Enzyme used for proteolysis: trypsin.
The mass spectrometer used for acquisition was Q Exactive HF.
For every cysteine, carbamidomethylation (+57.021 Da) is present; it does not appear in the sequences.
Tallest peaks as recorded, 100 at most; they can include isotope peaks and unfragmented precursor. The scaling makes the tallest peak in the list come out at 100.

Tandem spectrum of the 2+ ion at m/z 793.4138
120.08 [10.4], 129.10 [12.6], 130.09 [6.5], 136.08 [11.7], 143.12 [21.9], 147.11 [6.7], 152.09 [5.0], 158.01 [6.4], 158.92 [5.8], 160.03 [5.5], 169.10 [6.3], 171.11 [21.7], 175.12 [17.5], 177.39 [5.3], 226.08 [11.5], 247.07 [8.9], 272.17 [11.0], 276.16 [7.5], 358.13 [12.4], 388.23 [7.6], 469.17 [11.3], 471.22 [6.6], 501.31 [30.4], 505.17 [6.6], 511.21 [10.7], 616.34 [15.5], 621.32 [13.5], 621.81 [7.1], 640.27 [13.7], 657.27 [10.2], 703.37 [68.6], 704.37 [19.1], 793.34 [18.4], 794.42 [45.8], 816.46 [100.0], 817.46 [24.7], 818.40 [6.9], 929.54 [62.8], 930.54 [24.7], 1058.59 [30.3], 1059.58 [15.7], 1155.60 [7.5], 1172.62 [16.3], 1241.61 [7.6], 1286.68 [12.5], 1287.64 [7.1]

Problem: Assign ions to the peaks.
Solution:
- y1 +R, 175.12
- y3 +NV, 388.23
- y4 +I, 501.31
- y5 +D, 616.34
- y6 +S, 703.37
- y7 +I, 816.46
- y8 +I, 929.54
- y9 +E, 1058.59
- y10 +N, 1172.62
- y11 +N, 1286.68
- b2 +AV, 171.11
- y10-NH3, 1155.60
- b5-NH3, 511.21
- a2, 143.12
- internal-ENN, 358.13
- internal-NNEI, 471.22
- y6 M+1, 704.37
- y7 M+1, 817.46
- y8 M+1, 930.54

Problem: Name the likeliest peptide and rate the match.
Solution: AVENNEIISDINVR
Estimated probability: 0.99

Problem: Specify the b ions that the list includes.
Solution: b2.

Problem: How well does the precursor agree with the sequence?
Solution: The calculated value is m/z 793.4127, and the resulting error is +1.4 ppm.

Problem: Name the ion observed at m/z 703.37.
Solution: That's y6 at m/z 703.37, in other words the last 6 residues (SDINVR), charge 1+.